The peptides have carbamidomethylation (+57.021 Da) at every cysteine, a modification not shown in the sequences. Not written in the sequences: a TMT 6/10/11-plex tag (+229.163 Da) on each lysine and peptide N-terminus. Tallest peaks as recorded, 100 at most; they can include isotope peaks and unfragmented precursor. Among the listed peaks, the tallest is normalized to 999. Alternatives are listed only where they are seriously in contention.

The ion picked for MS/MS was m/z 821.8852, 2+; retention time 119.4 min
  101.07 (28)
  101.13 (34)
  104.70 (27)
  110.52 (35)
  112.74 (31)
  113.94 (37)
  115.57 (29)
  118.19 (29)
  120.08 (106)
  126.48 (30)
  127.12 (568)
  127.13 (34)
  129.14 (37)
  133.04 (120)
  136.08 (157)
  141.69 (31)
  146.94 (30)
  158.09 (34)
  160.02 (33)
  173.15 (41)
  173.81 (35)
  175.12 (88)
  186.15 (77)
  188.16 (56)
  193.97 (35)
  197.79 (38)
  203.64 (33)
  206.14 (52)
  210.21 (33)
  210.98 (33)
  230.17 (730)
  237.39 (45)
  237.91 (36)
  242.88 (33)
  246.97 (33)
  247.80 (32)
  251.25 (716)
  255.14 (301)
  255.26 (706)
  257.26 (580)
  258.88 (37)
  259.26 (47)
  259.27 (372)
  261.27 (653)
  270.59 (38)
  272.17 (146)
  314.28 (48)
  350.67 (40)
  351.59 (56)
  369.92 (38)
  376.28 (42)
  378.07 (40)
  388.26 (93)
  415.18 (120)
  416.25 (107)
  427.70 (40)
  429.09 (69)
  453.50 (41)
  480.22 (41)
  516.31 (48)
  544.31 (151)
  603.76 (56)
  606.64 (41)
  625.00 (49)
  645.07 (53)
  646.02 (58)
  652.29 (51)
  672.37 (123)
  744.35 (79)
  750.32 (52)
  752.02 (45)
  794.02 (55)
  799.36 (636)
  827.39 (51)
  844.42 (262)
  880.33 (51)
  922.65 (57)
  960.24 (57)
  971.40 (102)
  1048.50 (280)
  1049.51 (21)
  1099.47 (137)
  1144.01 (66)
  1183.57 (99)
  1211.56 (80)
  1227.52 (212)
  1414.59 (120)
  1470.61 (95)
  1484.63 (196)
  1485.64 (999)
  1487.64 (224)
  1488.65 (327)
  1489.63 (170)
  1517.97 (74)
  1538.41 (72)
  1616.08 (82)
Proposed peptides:
#1 WQQGDFGYCPR | 99%
Chemical formula: C71[13C]4H104N19[15N]O20S
Share of listed intensity explained: 39%
Cleavages seen: 9 of 10
Observed mass: 1641.756 Da
Stretches of unproven order: G4-D5
Peak labels:
mz,ion
175.12,y(1)
272.17,y(2)
652.29,y(5)
799.36,y(6)
971.40,y(8)
1099.47,y(9)
1227.52,y(10)
416.25,b(1)
544.31,b(2)
672.37,b(3)
844.42,b(5)
1048.50,b(7)
1211.56,b(8)
158.09,y(1)-NH3
255.14,y(2)-NH3
415.18,y(3)-NH3
827.39,b(5)-NH3
388.26,a(1)
516.31,a(2)
1183.57,a(8)
101.07,immonium Q
120.08,immonium F
133.04,immonium C(cam)
136.08,immonium Y
230.17,intact tag
127.12,tag reporter
127.13,tag reporter
129.14,tag reporter
1049.51,b(7)+i

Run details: Species of origin: Mytilus galloprovincialis. Gill proteins extracted in urea/thiourea/CHAPS, pooled (4 gills), acetone-precipitated, reduced, alkylated, trypsin-digested, TMT6plex-labelled, high-pH reversed-phase fractionated (8 fractions); nanoLC-MS/MS on an LTQ Orbitrap Elite. Sample details: run type: fraction series; material: gills; mixed conditions: control, solvent control (acetone) and TDCPP 10 µg/L at 7 and 28 days; extract: high pH reversed-phase peptide fraction; fraction: fraction 5. The proteins were cleaved with trypsin. Acquisition instrument: LTQ Orbitrap Elite.